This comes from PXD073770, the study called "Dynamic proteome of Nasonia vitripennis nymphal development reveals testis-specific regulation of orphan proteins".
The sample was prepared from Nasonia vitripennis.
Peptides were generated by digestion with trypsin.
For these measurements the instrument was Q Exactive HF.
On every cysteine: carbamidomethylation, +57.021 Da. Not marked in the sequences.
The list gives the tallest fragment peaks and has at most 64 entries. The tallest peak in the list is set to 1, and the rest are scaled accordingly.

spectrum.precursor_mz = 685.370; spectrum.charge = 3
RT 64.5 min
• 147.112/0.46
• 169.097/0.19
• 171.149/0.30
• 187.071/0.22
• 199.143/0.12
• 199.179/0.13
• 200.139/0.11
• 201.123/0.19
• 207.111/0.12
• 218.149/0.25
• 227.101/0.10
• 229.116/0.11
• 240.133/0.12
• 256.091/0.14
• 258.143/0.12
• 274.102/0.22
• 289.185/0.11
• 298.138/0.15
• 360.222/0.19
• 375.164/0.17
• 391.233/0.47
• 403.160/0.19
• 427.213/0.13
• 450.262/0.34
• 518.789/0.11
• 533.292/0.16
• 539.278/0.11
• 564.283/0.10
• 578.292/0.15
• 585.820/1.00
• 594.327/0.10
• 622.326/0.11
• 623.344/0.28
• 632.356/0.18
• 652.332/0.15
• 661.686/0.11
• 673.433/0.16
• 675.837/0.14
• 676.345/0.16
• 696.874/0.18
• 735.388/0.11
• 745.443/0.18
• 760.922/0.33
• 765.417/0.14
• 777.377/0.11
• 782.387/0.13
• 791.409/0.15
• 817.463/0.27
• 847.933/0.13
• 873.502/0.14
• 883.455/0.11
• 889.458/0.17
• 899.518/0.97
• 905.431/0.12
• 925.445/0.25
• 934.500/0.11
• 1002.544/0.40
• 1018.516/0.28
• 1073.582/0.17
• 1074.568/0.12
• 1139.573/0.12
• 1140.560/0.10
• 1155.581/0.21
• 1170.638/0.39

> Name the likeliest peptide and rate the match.
ADSFLKDQLHPESLIAAAK, probability 0.99

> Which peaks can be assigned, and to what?
y1 147.112, y2 218.149, y3 289.185, y4 360.222, y9 899.518, y9 2+ 450.262, y10 2+ 518.789, y13 2+ 696.874, y14 2+ 760.922, y15 2+ 817.463, y17 2+ 934.500, y17 3+ 623.344, y18 3+ 661.686, b2 187.071, b3 274.102, b7 777.377, b8 905.431, b9 1018.516, b10 1155.581, b10 2+ 578.292, b15 2+ 847.933, b16 2+ 883.455, y2-H2O 200.139, y2-NH3 201.123, b3-H2O 256.091, b4-H2O 403.160, b14-H2O 2+ 782.387, PE internal 227.101
Probably co-isolated: VVPAEQLVSEAVK [z=2] - b2 199.143, y5 533.292, y6 632.356, y7 745.443, y8 873.502, y9 1002.544, y10 1073.582, y11 1170.638